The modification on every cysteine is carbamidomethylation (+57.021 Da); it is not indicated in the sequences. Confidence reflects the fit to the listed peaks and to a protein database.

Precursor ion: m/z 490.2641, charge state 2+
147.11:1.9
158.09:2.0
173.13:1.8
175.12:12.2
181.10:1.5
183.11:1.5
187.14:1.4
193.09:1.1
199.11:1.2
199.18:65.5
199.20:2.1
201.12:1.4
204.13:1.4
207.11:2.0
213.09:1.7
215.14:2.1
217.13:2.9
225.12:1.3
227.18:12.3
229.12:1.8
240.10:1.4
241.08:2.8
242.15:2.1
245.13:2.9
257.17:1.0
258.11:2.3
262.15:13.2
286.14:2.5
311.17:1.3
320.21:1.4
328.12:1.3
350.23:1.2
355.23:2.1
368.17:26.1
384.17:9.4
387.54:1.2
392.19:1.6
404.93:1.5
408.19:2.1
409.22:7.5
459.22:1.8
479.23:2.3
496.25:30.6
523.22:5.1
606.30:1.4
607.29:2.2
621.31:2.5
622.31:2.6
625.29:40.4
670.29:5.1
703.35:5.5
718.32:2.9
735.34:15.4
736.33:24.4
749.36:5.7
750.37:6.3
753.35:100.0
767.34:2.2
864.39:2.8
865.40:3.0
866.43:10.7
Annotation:
175.12,y1
262.15,y2
409.22,y3
496.25,y4
625.29,y5
753.35,y6
866.43,y7
227.18,b2
355.23,b3
158.09,y1-NH3
245.13,y2-NH3
392.19,y3-NH3
607.29,y5-H2O
735.34,y6-H2O
736.33,y6-NH3
368.17,y6-H2O^2+
199.18,a2
240.10,int QE-H2O
242.15,int LQ
258.11,int QE
Sequence: LLQESFSR - 50%; LIQESFSR - 50%

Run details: Conditions of this sample: organism: Bdellovibrio bacteriovorus; material: cells; extract: whole cell extract; method: Q Exactive, HCD, 120 min gradient. Protease used: trypsin. Fragmentation = HCD.